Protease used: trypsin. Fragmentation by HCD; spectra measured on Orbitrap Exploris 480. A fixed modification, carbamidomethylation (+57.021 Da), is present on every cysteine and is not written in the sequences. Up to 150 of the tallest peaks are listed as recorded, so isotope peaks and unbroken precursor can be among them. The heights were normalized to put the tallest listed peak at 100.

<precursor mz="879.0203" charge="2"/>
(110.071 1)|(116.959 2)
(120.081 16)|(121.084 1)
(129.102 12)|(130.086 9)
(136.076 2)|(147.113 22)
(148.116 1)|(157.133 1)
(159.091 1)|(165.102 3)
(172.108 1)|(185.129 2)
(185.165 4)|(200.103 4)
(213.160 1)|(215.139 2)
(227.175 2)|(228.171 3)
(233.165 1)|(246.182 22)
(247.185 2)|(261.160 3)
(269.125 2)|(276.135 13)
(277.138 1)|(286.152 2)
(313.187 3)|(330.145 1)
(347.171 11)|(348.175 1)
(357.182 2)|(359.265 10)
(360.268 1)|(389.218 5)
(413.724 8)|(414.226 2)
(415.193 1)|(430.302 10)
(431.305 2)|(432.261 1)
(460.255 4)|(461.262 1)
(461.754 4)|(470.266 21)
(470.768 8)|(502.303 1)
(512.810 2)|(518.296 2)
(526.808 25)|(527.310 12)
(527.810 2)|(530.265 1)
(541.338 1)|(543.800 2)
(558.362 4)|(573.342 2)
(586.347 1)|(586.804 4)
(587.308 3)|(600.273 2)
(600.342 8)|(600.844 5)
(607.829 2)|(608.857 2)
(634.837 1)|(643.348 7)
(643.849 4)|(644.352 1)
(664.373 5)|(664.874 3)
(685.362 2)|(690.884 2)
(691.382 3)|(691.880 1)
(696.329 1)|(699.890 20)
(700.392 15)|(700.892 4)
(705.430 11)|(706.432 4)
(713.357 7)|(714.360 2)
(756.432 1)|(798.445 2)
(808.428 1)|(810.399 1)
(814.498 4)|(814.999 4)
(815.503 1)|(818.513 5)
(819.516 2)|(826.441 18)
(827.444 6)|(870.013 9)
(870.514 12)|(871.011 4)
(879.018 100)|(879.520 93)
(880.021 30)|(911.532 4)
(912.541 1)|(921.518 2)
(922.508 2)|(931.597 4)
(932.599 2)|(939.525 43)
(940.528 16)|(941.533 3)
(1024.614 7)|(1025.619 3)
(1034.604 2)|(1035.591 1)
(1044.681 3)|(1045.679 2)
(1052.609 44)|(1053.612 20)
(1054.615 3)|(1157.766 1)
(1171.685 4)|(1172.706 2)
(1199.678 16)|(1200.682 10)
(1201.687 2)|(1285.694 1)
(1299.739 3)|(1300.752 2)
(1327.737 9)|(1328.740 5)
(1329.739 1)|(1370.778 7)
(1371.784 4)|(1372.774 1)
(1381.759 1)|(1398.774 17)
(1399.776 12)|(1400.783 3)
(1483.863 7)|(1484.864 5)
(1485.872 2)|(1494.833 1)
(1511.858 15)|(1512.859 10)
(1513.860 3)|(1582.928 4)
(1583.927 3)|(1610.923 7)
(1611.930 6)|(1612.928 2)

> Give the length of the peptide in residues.
15 residues long.

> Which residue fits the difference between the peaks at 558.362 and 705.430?
The step is 147.068; phenylalanine (F) has residue mass 147.068 and matches it.

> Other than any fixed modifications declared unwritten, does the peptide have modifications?
None to report.

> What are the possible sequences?
EREANILLIFQALVK, firm, 99%

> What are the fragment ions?
879.018 (p^2); 879.520 (p^2 M+1); 1052.609 (b9); 939.525 (b8); 880.021 (p^2 M+2); 526.808 (b9^2); 147.113 (y1); 246.182 (y2); 470.266 (b8^2); 1053.612 (b9 M+1); 699.890 (b12^2); 826.441 (b7); 1398.774 (b12); 120.081 (imm F); 940.528 (b8 M+1); 1199.678 (b10); 700.392 (b12^2 M+1); 1511.858 (b13); 276.135 (int(FQ)); 527.310 (b9^2 M+1); 129.102 (y1-18); 1399.776 (b12 M+1); 870.514 (p-17^2); 705.430 (y6); 347.171 (int(FQA)); 1512.859 (b13 M+1); 1200.682 (b10 M+1); 430.302 (y4); 359.265 (y3); 1327.737 (b11); 130.086 (y1-17); 870.013 (p-18^2); 600.342 (b10^2); 470.768 (b8^2 M+1); 413.724 (b7^2); 1024.614 (a9); 1483.863 (a13); 1370.778 (a12); 713.357 (b6); 1610.923 (b14); 827.444 (b7 M+1); 1611.930 (b14 M+1); 389.218 (int(IFQ)); 600.844 (b10^2 M+1); 1328.740 (b11 M+1); 664.373 (b11^2); 1484.864 (a13 M+1); 818.513 (y7); 460.255 (int(IFQA)); 814.498 (y14^2); 1371.784 (a12 M+1); 871.011 (p-17^2 M+1); 1582.928 (a14); 558.362 (y5); 911.532 (a8); 461.754 (b8-17^2); 814.999 (y14^2 M+1); 1171.685 (a10); 931.597 (y8); 200.103 (int(QA)); 700.892 (b12^2 M+2); 706.432 (y6 M+1); 185.165 (int(LV-28)); 1044.681 (y9); 664.874 (b11^2 M+1); 691.382 (b12-17^2); 1054.615 (b9 M+2); 1025.619 (a9 M+1); 313.187 (int(QAL)); 1299.739 (a11); 1583.927 (a14 M+1); 1400.783 (b12 M+2); 1513.860 (b13 M+2); 228.171 (y2-18); 941.533 (b8 M+2); 261.160 (int(IF)); 414.226 (b7^2 M+1); 685.362 (a6); 185.129 (int(AL)); 1034.604 (b9-18); 600.273 (b5); 269.125 (b2-17); 227.175 (int(IL)); 1300.752 (a11 M+1); 714.360 (b6 M+1); 1201.687 (b10 M+2); 798.445 (a7); 819.516 (y7 M+1); 690.884 (b12-18^2); 518.296 (b9-17^2); 286.152 (b2); 922.508 (b8-17); 1045.679 (y9 M+1); 921.518 (b8-18); 247.185 (y2 M+1); 527.810 (b9^2 M+2); 1612.928 (b14 M+2); 932.599 (y8 M+1); 431.305 (y4 M+1); 1485.872 (a13 M+2); 213.160 (int(LV)); 541.338 (y5-17); 348.175 (int(FQA) M+1); 360.268 (y3 M+1); 1381.759 (b12-17); 277.138 (int(FQ) M+1); 502.303 (int(LIFQ)); 1035.591 (b9-17); 415.193 (b3); 461.262 (int(IFQA) M+1); 912.541 (a8 M+1); 815.503 (y14^2 M+2); 1157.766 (y10); 148.116 (y1 M+1); 121.084 (imm F M+1); 233.165 (int(IF-28)); 808.428 (b7-18); 157.133 (int(AL-28)); 1329.739 (b11 M+2); 172.108 (int(QA-28)); 756.432 (b13^2); 691.880 (b12-17^2 M+1); 696.329 (b6-17); 1494.833 (b13-17)

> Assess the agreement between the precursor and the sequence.
The theoretical m/z is 879.0196, which gives an error of +0.8 ppm.

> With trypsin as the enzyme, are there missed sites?
The peptide has 1, after R2.

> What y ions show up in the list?
y1, y2, y3, y4, y5, y6, y7, y8, y9, y10 and y14.

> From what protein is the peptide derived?
PceT protein (pceT, Q6EXA6), residues 174 to 188 (not unique: other genes encoding it, 1).